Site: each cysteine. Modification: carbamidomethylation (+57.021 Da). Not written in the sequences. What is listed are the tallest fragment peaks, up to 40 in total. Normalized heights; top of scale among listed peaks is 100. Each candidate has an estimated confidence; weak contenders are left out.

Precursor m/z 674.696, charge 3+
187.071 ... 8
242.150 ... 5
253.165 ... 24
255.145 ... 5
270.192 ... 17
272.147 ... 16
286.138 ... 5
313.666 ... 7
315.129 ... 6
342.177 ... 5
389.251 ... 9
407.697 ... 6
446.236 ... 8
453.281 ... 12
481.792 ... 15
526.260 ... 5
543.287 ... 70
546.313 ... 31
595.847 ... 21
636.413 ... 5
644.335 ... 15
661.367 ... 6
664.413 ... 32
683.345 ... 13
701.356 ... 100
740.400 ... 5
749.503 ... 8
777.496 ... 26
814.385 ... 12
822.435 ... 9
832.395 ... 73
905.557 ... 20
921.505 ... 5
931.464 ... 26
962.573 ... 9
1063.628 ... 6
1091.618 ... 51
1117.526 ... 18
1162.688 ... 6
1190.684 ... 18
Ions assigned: y7+ = 701.356, y8+ = 832.395, y5+ = 543.287, b10+ = 1091.618, b6+ = 664.413, b10++ = 546.313, y9+ = 931.464, b7+ = 777.496, b2-NH3+ = 253.165, b11++ = 595.847, b8+ = 905.557, b11+ = 1190.684, y11+ = 1117.526, b2+ = 270.192, y5++ = 272.147, y6+ = 644.335, b9++ = 481.792, y7-H2O+ = 683.345, b8++ = 453.281, y8-H2O+ = 814.385, b9+ = 962.573, b7++ = 389.251, int(GE) = 187.071, y4+ = 446.236, a7+ = 749.503, y6-H2O++ = 313.666, a11+ = 1162.688, b12++ = 661.367, a10+ = 1063.628, int(QGE) = 315.129, y8-H2O++ = 407.697, y5-NH3+ = 526.260, b14++ = 740.400, y3-NH3+ = 342.177, y2-NH3+ = 255.145, int(GEV) = 286.138, int(LQ) = 242.150, a6+ = 636.413
Peptide: LRPPSLLQGEVMGTPSSPR, probability 99%
Backbone bonds with an ion: 11 of 18; Protein match: von Willebrand factor C and EGF domain-containing protein (VWCE, Q96DN2); Position in protein: 354-372; Protein's organism: Homo sapiens; Observed mass: 2021.066 Da

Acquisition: Sampled organism(s): Homo sapiens. Fragmentation was done with HCD.